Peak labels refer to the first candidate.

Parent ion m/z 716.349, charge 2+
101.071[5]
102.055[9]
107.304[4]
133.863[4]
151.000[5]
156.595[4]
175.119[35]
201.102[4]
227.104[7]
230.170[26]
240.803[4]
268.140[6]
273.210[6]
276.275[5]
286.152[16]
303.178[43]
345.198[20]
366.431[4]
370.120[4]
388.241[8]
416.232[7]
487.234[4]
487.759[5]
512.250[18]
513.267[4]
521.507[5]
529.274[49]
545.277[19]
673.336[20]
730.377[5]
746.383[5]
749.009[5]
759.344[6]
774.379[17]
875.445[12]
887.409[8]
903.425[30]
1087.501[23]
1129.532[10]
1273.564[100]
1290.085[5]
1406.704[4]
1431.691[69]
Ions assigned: {"175.12": "y1", "303.18": "y2", "529.27": "y4", "1087.50": "y9", "345.20": "b1", "416.23": "b2", "545.28": "b3", "673.34": "b4", "774.38": "b5", "903.43": "b6", "286.15": "y2-NH3", "512.25": "y4-NH3", "388.24": "a2", "746.38": "a5", "1431.69": "prec", "227.10": "internal EP", "101.07": "imm. Q", "102.06": "imm. E", "230.17": "whole tag"}
Candidate: (+229.16)-DAEQTEPEQR
Chance of being right: 0.99
Modifications: a TMT 6/10/11-plex tag on the N-terminus
Formula: C55[13C]4H95N16[15N]O24
Backbone bonds with an ion: 8 of 9
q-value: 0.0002
Organism: Mus musculus
Precursor neutral mass: 1430.683 Da
Residues whose order the peaks leave open: P7-E8

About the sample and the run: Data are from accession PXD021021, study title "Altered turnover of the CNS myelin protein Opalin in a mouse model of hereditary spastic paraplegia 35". Sample: Mus musculus. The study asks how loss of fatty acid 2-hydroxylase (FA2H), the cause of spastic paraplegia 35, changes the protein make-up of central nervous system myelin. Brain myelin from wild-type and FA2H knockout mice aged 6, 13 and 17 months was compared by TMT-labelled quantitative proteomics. Enzymatic digestion was performed using trypsin. Data were collected on LTQ Orbitrap Velos. Fragment m/z values are singly charged equivalents where a charge could be assigned, and as recorded otherwise.